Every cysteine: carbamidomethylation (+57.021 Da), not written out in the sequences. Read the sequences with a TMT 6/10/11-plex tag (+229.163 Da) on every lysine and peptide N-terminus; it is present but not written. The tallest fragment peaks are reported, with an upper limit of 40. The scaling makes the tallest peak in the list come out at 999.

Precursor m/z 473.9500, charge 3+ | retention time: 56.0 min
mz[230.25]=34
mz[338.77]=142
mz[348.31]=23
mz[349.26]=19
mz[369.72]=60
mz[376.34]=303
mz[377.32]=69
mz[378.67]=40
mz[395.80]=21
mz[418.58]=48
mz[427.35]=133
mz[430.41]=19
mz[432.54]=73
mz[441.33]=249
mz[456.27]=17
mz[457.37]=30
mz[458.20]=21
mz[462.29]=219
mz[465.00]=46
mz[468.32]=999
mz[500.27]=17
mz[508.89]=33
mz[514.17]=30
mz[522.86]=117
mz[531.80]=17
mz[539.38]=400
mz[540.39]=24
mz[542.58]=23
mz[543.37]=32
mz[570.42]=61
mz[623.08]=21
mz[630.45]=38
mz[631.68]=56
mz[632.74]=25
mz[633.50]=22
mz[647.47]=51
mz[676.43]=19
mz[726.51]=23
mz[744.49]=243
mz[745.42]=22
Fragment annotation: 338.77 y3++, 376.34 y1, 377.32 y1 isotope, 395.80 y4++, 441.33 b6++, 468.32 prec-H2O+++, 522.86 b7++, 539.38 y2, 540.39 y2 isotope, 543.37 b3, 630.45 b4, 676.43 y3, 726.51 b5-H2O, 744.49 b5, 745.42 b5 isotope
Interpretation: ISLSNHYK (0.99)
Modifications: only the fixed ones
Mass error: -0.4 ppm
Intensity explained: 70%
Backbone bonds with an ion: 5 of 7
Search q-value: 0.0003
Protein match: Oxysterol-binding protein-related protein 11 (OSBPL11, Q9BXB4)
Location: 300-307
Species: Homo sapiens
Observed mass: 1418.828 Da

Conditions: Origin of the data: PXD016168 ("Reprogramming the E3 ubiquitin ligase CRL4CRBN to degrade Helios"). The sample material stems from Homo sapiens. Experimental condition: run type: fraction series; strain: Jurkat; material: cells; health: T-cell acute lymphoblastic leukemia cell line; time: 4 hours; tmt channels: vehicle (DMSO) x3, ALV1 1 µM, ALV2 1 µM; fraction: 13. Cleaved with trypsin. Instrument: Orbitrap Fusion Lumos, CID. MS2 resolution: low (0.5 m/z tolerance).